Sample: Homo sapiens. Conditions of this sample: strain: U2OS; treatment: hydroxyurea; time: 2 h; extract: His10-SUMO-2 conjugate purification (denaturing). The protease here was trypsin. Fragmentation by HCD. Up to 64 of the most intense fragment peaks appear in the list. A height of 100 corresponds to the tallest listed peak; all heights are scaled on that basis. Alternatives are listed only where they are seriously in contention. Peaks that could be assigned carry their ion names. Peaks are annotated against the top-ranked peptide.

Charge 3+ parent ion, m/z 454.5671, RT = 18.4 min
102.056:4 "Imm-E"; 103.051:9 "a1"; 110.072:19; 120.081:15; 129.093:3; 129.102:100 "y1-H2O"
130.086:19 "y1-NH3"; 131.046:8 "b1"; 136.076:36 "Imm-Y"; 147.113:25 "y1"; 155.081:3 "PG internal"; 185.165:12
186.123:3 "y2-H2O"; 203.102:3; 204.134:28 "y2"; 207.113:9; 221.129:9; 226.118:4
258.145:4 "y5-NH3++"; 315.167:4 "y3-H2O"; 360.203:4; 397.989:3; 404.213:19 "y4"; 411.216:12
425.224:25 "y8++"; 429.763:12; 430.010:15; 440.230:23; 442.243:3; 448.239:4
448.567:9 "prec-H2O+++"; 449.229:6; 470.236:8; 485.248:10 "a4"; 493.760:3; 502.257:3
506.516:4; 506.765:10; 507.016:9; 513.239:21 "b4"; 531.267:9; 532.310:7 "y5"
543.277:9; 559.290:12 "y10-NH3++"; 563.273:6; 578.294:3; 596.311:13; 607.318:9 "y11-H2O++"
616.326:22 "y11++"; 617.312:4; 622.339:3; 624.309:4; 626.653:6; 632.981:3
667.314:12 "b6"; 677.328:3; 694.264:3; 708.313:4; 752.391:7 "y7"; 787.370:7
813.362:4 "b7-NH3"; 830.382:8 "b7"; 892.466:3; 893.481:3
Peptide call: (carb)-SPREPGYKAEGK, near certain, 99%
Precursor error: +4.4 ppm
Share of listed intensity explained: 59%
Bonds covered: 8 of 11
Protein match: Thyroid hormone receptor-associated protein 3 (THRAP3, Q9Y2W1)
Species: Homo sapiens